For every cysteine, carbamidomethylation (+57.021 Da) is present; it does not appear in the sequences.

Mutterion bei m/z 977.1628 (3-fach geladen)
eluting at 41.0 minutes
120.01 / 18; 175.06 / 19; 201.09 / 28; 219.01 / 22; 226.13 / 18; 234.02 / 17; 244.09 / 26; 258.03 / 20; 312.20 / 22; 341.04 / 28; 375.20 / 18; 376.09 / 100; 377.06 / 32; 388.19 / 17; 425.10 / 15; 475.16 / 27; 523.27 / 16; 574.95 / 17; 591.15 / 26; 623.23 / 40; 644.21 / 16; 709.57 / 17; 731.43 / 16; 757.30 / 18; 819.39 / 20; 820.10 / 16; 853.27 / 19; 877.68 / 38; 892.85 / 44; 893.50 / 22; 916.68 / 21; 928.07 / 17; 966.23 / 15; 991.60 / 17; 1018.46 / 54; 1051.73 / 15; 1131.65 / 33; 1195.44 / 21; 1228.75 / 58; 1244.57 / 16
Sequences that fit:
  DLM(ox)VPYSNEIMTVLINNLTEPTIHR (0.90)
Theoretical neutral mass: 2928.4725 Da | Precursor error: -2.0 ppm | Intensity explained: 35% | Bond coverage: 7 of 24 | Protein: Importin subunit beta (Fs(2)Ket, O18388) | Location: 689-713 | Protein's organism: Drosophila melanogaster | Residues whose order the peaks leave open: D1-M3, P5-L18, T19-E20, P21-T22
Assigned peaks: {"175.06": "y1", "312.20": "y2", "425.10": "y3", "623.23": "y5", "853.27": "y7", "819.39": "y21^3", "376.09": "b3", "475.16": "b4", "916.68": "b16-H2O^2", "201.09": "a2", "1244.57": "b22-H2O^2 or b22-NH3^2", "377.06": "b3 13C"}

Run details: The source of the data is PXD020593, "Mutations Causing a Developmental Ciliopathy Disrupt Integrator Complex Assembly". The study's record names Drosophila melanogaster and Homo sapiens. Recorded for this sample: strain: S2. Digestion protease: trypsin. The spectra were recorded on Orbitrap Fusion. The fragment scans are low resolution (about ±0.5 m/z).